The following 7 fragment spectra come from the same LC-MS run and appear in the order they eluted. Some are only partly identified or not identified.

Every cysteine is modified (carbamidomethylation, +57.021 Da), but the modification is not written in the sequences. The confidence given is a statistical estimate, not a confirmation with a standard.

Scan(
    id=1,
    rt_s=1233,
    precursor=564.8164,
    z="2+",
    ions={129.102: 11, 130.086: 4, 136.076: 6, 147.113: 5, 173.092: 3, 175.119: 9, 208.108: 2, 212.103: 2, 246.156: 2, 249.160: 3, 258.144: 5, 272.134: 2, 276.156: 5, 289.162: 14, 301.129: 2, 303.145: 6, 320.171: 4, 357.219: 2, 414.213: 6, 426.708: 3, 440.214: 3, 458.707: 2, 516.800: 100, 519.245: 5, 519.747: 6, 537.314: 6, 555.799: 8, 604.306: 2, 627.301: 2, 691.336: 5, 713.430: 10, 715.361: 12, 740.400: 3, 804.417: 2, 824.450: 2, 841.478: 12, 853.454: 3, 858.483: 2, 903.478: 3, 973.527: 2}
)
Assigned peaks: 147.113 = y1 +K; 258.144 = b2 +KE; 129.102 = y1-H2O; 130.086 = y1-NH3; 627.301 = b5-NH3
Candidate: KEEEKPLQK (uncertain)

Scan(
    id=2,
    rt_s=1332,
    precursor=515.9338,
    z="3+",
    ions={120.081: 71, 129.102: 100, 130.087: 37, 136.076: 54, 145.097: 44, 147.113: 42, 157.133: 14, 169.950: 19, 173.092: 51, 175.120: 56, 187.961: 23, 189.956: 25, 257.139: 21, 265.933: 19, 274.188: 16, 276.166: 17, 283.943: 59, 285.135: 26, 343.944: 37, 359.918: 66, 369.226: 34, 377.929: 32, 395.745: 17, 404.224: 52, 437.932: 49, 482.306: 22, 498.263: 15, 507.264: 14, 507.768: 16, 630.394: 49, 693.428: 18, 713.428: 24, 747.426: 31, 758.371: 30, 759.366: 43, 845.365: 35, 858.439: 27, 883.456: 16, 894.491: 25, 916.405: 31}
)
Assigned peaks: 175.120 = y1 +R; 276.166 = y2 +T; 404.224 = y3 +Q; 630.394 = y5 +IL; 845.365 = b9; 916.405 = b10 +A
Candidate: AKTDAGGEDAILQTR (probable)
Molecular formula: C63H108N20O25 | Matched intensity: 17% | Source protein: Ubiquitin-like-conjugating enzyme ATG3 (ATG3, Q9NT62)

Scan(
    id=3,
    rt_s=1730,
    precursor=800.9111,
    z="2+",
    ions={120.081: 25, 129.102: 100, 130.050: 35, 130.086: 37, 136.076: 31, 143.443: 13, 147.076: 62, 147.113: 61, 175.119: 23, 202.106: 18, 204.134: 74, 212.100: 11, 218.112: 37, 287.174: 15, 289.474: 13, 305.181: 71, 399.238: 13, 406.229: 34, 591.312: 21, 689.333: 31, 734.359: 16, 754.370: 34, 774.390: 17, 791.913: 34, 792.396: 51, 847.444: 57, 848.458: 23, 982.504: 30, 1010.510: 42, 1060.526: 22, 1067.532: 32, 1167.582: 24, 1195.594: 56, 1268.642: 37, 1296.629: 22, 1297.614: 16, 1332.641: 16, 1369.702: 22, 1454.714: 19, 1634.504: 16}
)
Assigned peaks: 147.113 = y1 +K; 204.134 = y2 +G; 305.181 = y3 +T; 406.229 = y4 +T; 591.312 = y6 +GQ; 754.370 = y7 +Y; 399.238 = b3 +LRE; 734.359 = b6 +MFG; 847.444 = b7 +L; 1010.510 = b8 +Y; 1067.532 = b9 +G; 1195.594 = b10 +Q; 1296.629 = b11 +T; 1454.714 = b13 +TG; 129.102 = y1-H2O; 130.086 = y1-NH3; 287.174 = y3-H2O; 1268.642 = a11; 791.913 = precursor-H2O(2+); 792.396 = precursor-NH3(2+); 120.081 = imm. F; 136.076 = imm. Y
Candidate: LREMFGLYGQTTGK (secure)
Molecular formula: C71H113N19O21S | Matched intensity: 67% | Source protein: Small COPII coat GTPase SAR1B (SAR1B, Q9Y6B6)

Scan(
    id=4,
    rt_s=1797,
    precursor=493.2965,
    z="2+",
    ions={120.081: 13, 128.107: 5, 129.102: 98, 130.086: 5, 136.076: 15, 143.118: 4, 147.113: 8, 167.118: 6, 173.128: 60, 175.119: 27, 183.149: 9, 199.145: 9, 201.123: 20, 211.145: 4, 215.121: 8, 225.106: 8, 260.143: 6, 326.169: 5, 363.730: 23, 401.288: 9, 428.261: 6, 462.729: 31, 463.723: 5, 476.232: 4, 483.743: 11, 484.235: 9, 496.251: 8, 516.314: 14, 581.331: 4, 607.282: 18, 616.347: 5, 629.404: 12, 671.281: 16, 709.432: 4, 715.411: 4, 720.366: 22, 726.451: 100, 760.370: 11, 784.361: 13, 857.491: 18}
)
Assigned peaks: 175.119 = y1 +R; 401.288 = y3 +IL; 516.314 = y4 +D; 629.404 = y5 +L; 726.451 = y6 +P; 363.730 = y6(2+); 857.491 = y7 +M; 260.143 = b2 +KM; 326.169 = int PLD
Candidate: KMPLDILR (secure)
Molecular formula: C44H80N12O11S | Matched intensity: 33% | Source protein: Ras-related protein Rab-12 (RAB12, Q6IQ22)

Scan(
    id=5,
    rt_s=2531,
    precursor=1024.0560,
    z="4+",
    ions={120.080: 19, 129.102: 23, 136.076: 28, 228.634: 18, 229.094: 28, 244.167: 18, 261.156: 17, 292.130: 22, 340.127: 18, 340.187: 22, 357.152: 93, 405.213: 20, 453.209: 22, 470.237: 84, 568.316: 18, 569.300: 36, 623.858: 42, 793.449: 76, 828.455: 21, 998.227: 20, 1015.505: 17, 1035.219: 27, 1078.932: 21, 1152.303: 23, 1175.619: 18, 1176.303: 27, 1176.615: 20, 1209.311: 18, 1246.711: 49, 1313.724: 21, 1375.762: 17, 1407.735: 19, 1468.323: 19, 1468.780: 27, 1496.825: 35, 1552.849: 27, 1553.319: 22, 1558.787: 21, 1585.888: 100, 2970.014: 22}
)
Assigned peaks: 261.156 = y3 +GGK; 568.316 = y6 +GIH; 1246.711 = y12; 623.858 = y12(2+); 1375.762 = y13 +E; 1585.888 = y15 +PI; 793.449 = y15(2+); 1468.323 = y27(2+); 1496.825 = y28(2+) +G; 998.227 = y28(3+); 1175.619 = y33(3+); 229.094 = b2 +NN; 357.152 = b3 +Q; 470.237 = b4 +L; 569.300 = b5 +V; 1468.780 = b14; 129.102 = y1-H2O; 340.127 = b3-NH3; 453.209 = b4-NH3; 292.130 = int AGY; 340.187 = int PIE; 405.213 = int YLQ; 120.080 = imm. F; 136.076 = imm. Y
Candidate: NNQLVAGYLQGPNVNLEEKIDVVPIEPHALFLGIHGGK (probable)
Molecular formula: C186H294N50O54 | Matched intensity: 71% | Source protein: Interleukin-1 receptor antagonist protein (IL1RN, P18510)

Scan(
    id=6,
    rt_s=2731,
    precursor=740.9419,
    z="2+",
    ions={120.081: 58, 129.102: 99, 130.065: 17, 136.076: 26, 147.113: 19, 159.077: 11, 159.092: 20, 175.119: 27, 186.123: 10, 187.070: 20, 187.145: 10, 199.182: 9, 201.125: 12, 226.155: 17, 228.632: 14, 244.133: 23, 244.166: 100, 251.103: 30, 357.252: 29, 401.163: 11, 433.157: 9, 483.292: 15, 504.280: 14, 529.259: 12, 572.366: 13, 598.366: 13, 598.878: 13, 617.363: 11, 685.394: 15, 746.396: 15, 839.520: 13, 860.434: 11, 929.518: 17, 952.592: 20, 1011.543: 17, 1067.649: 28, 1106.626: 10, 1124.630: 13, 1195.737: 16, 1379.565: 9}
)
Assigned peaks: 147.113 = y1 +K; 244.166 = y2 +P; 357.252 = y3 +L; 839.520 = y7; 1067.649 = y9 +DL; 1195.737 = y10 +K; 598.366 = y10(2+); 187.070 = b2 +DA; 529.259 = b5 +VKD; 1011.543 = b9; 1124.630 = b10 +L; 129.102 = y1-H2O; 226.155 = y2-H2O; 1106.626 = b10-H2O; 159.077 = a2; 483.292 = int LLQQ
Candidate: DAVKDLLQQLLPK (secure)
Molecular formula: C67H117N17O20 | Matched intensity: 51% | Source protein: General transcription factor IIH subunit 1 (GTF2H1, P32780)

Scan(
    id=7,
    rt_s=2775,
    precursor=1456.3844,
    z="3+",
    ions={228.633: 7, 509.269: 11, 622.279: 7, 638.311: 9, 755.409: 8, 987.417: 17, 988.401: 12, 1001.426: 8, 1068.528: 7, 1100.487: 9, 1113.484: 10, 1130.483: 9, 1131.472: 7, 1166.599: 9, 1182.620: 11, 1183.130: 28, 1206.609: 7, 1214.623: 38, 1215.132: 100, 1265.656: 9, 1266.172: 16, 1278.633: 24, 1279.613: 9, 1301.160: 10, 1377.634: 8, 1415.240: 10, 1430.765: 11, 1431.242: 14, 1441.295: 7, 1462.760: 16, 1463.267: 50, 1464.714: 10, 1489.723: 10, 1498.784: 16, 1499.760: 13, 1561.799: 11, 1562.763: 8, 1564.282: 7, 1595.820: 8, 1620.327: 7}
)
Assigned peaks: 987.417 = y8; 1100.487 = y9 +L; 1489.723 = y12 +LYL; 1214.623 = y21(2+); 1462.760 = y27(2+); 1001.426 = b8; 1130.483 = b9 +E; 1182.620 = y21-CH4SO(2+); 1430.765 = y27-CH4SO(2+); 1183.130 = y21-CH4SO(2+)+i; 1215.132 = y21(2+)+i; 1463.267 = y27(2+)+i
Candidate: LLDQCENQELEAPGGIATPPVYGQLLALYLLHNDM(ox)NNAR (uncertain)

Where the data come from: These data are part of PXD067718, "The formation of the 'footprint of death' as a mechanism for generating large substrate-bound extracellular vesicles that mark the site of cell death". Taxonomy: Homo sapiens. Recorded for this sample: strain: A431; treatment: BH3-mimetic cocktail (ABT-737 plus S63845); dose: 2.5 µM ABT-737, 0.5 µM S63845. The enzyme used for digestion was trypsin. For these measurements the instrument was Orbitrap Eclipse and fragmentation was done by HCD.